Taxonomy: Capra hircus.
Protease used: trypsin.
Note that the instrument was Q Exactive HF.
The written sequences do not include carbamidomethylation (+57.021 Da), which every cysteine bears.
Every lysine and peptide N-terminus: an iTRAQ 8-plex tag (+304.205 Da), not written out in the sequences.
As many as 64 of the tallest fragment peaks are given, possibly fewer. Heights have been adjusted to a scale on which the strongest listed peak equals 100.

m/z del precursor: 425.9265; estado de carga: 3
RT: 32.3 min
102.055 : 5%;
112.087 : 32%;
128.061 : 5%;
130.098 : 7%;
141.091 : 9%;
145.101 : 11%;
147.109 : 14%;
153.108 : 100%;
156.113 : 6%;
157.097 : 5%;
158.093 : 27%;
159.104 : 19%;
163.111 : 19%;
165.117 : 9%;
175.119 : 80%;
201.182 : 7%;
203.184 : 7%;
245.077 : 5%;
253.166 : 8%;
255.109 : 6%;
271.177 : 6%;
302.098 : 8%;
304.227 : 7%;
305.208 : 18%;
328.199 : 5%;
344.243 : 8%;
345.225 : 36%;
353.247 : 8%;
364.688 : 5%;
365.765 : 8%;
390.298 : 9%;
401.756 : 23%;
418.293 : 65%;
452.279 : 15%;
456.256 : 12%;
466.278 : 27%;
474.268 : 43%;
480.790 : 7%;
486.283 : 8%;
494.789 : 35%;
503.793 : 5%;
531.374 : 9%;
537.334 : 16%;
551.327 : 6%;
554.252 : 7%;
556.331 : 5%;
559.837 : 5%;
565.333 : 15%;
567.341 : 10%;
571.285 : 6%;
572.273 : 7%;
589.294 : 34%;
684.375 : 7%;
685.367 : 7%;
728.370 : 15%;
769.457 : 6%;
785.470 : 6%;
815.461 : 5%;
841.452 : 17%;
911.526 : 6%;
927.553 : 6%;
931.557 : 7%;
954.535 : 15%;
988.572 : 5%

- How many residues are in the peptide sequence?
  8 residues long.

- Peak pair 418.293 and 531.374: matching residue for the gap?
  Taking the difference yields 113.081, in agreement with leucine or isoleucine (L/I), residue mass 113.084.

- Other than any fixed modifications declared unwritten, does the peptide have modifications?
  Negative.

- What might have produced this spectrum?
  LLRDEGLR
Conf.: very high, 99%
Competing matches: none in contention

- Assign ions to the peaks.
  [(175.119, "y1 +R"), (345.225, "y3 +GL"), (474.268, "y4 +E"), (589.294, "y5 +D"), (418.293, "b1 +L"), (531.374, "b2 +L"), (344.243, "b3^2 +R"), (401.756, "b4^2 +D"), (931.557, "b5 +E"), (466.278, "b5^2"), (988.572, "b6 +G"), (494.789, "b6^2"), (551.327, "b7^2 +L"), (158.093, "y1-NH3"), (271.177, "y2-NH3"), (328.199, "y3-NH3"), (456.256, "y4-H2O"), (571.285, "y5-H2O"), (572.273, "y5-NH3"), (728.370, "y6-NH3"), (364.688, "y6-NH3^2"), (841.452, "y7-NH3"), (785.470, "b4-NH3"), (486.283, "b6-NH3^2"), (390.298, "a1"), (245.077, "internal DE"), (302.098, "internal DEG"), (102.055, "imm(E)"), (112.087, "imm(R-NH3)")]

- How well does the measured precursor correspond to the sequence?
  Expected m/z 425.9277; deviation -2.9 ppm.

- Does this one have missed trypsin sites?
  1 missed: after R3.